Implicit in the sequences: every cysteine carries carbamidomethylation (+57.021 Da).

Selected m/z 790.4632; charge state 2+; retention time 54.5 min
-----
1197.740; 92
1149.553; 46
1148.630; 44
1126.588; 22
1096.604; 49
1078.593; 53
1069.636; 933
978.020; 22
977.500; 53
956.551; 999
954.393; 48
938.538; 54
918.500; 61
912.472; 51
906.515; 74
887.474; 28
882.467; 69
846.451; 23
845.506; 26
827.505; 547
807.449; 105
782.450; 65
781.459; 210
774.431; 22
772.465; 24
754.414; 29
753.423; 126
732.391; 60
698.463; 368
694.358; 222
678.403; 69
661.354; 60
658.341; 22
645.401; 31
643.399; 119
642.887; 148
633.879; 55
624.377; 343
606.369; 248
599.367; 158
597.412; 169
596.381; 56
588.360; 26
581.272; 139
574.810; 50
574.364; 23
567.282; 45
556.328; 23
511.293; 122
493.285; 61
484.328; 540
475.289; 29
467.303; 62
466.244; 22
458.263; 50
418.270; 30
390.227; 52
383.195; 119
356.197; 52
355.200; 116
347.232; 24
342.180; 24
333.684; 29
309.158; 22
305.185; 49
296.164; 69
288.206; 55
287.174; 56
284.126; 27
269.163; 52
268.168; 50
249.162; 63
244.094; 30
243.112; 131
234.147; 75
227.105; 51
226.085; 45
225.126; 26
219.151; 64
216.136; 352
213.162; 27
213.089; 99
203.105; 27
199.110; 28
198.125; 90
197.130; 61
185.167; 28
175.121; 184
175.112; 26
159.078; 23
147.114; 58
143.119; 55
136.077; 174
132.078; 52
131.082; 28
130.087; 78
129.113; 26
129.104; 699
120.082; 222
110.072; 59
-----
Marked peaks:
y1: 175.121
y2: 288.206
y4: 484.328
y5: 597.412
y6: 698.463
y7: 827.505
y8: 956.551
y9: 1069.636
y10: 1197.740
y10^2+: 599.367
y11^2+: 642.887
y12^2+: 678.403
b2: 225.126
b3: 296.164
b4: 383.195
b5: 511.293
b6: 624.377
b7: 753.423
b8: 882.467
b10: 1096.604
y4-17: 467.303
y8-18: 938.538
y11-18^2+: 633.879
b5-18: 493.285
b6-18: 606.369
b10-18: 1078.593
a2: 197.130
a3: 268.168
a4: 355.200
a6: 596.381
precursor-18^2+: 781.459
internal-AS-28: 131.082
internal-AS: 159.078
internal-VI-28: 185.167
internal-SK-18: 198.125
internal-VI: 213.162
internal-SK: 216.136
internal-ASK-18: 269.163
internal-ASK: 287.174
internal-SKLE: 458.263
immonium R: 129.113
Putative IDs:
- [Gln->pyro-Glu]-QLASKLEETLPVIR	0.99
Modifications: cyclisation to pyroglutamate on the N-terminus
Calculated mass: 1578.8981 Da
Precursor mass error: +8.7 ppm
Explained intensity: 64%
Bond coverage: 11 of 13
Taxon: Homo sapiens
Neutral mass: 1578.912 Da

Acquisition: Source species: Homo sapiens. Fragmentation technique: HCD.